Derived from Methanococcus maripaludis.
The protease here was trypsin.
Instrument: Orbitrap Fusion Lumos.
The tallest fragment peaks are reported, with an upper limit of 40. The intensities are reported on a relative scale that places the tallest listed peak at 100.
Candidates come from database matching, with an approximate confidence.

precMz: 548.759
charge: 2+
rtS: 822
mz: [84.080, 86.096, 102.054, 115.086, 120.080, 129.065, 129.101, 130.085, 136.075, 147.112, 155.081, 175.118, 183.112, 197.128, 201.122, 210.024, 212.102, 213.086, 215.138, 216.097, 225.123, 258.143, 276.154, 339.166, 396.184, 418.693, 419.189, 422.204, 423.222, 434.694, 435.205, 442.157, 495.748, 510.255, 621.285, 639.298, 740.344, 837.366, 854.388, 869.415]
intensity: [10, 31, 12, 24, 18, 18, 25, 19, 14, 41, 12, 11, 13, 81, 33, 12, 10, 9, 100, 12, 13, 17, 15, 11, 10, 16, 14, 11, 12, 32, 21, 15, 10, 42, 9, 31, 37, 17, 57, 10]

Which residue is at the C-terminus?
Lysine (K).

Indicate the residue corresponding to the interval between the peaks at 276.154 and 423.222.
Observed difference: 147.068. Matching residue: phenylalanine (F). Residue mass: 147.068.

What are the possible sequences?
EINTESFEK, 99%

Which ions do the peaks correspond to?
84.080 imm K-NH3, 86.096 imm L/I, 102.054 a1, 120.080 imm F, 129.101 y1-H2O, 130.085 y1-NH3, 147.112 y1, 215.138 a2, 216.097 int NT, 225.123 b2-H2O, 258.143 y2-H2O, 276.154 y2, 339.166 b3-H2O, 418.693 y7-H2O++, 423.222 y3, 510.255 y4, 621.285 y5-H2O, 639.298 y5, 740.344 y6, 837.366 y7-NH3, 854.388 y7

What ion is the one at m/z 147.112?
It is y1 at m/z 147.112: the last residue (K), charge 1+.